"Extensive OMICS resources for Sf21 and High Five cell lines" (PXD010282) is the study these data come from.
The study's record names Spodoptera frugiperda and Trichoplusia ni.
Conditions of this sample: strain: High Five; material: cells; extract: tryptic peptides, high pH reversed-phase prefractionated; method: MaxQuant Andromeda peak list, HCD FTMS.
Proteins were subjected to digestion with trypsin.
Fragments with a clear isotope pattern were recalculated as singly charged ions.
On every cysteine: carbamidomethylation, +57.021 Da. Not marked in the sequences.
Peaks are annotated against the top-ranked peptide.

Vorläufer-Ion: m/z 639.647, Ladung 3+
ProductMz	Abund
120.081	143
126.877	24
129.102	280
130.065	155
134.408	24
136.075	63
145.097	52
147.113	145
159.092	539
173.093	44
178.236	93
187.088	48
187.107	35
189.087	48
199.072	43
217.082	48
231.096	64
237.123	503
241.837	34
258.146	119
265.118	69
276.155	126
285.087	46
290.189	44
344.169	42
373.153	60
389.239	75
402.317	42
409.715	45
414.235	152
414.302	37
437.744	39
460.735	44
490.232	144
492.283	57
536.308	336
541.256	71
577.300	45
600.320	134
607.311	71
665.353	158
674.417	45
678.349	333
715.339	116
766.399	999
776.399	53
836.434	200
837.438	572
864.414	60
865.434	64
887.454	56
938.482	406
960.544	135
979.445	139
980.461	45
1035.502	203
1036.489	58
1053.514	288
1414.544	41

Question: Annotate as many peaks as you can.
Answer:
- y6, 766.399
- y7, 837.438
- imm W, 159.092
- a2, 237.123
- y8, 938.482
- y4, 536.308
- b6, 678.349
- y9, 1053.514
- y1-H2O, 129.102
- y9-H2O, 1035.502
- a7, 836.434
- y5, 665.353
- y2-NH3^2, 130.065
- int KVDA, 414.235
- y1, 147.113
- b8^2, 490.232
- imm F, 120.081
- b8, 979.445
- y2, 276.155
- y2-H2O, 258.146
- y3, 389.239
- b5, 607.311
- b2, 265.118
- int TE, 231.096
- imm Y, 136.075
- int DAW, 373.153
- b7, 864.414
- y9-NH3, 1036.489
- b4, 492.283
- int TA-CO, 145.097
- int DT-CO, 189.087
- int DT, 217.082
- y8-H2O^2, 460.735
- int TA, 173.093
- int DT-H2O, 199.072

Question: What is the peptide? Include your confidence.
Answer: TYKVDAWDTATEFLEK
Estimated confidence: 0.99
Runners-up: nothing close

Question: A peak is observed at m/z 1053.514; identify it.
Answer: The signal at m/z 1053.514 is annotated y9: the last 9 residues (DTATEFLEK), charge 1+.

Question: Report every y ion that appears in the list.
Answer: y1, y2, y3, y4, y5, y6, y7, y8 and y9.

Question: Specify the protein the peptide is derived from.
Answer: Nucleolar GTP-binding protein 2 (SFRICE_030106, A0A2H1WTS7, Spodoptera frugiperda), residues 414 to 429 (other genes whose proteins hold it: 2).

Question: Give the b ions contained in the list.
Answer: b2, b4, b5, b6, b7 and b8.